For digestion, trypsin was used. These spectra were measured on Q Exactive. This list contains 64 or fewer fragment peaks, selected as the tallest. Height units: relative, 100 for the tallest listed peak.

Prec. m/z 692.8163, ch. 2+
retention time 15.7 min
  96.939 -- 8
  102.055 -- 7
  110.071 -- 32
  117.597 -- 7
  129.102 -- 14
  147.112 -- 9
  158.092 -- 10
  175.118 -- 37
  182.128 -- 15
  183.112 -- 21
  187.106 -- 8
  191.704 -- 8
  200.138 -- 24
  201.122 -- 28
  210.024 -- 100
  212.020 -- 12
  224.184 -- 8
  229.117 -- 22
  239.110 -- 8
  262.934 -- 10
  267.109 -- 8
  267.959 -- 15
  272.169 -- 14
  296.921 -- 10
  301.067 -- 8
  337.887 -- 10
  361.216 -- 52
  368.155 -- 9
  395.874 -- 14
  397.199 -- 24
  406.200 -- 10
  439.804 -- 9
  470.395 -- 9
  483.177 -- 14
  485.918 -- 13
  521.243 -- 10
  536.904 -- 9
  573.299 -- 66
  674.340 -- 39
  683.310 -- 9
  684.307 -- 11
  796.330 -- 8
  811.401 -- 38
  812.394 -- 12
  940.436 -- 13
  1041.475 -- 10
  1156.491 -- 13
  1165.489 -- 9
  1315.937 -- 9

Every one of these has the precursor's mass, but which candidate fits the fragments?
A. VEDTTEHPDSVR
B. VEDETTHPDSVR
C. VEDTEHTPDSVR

C: VEDTEHTPDSVR. Per candidate, the matched b and y ions number 7 for A, 8 for B and 10 for C.

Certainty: 99%
Annotation: 102.055 = immonium E | 110.071 = immonium H | 158.092 = y1-NH3 | 175.118 = y1 | 187.106 = internal SV | 201.122 = a2 | 229.117 = b2 | 239.110 = internal HT | 267.109 = internal EH | 361.216 = y3 | 368.155 = internal TEH | 397.199 = y7-H2O 2+ | 406.200 = y7 2+ | 483.177 = internal DTEH | 521.243 = y9 2+ | 573.299 = y5 | 674.340 = y6 | 684.307 = parent-NH3 2+ | 811.401 = y7 | 940.436 = y8 | 1041.475 = y9 | 1156.491 = y10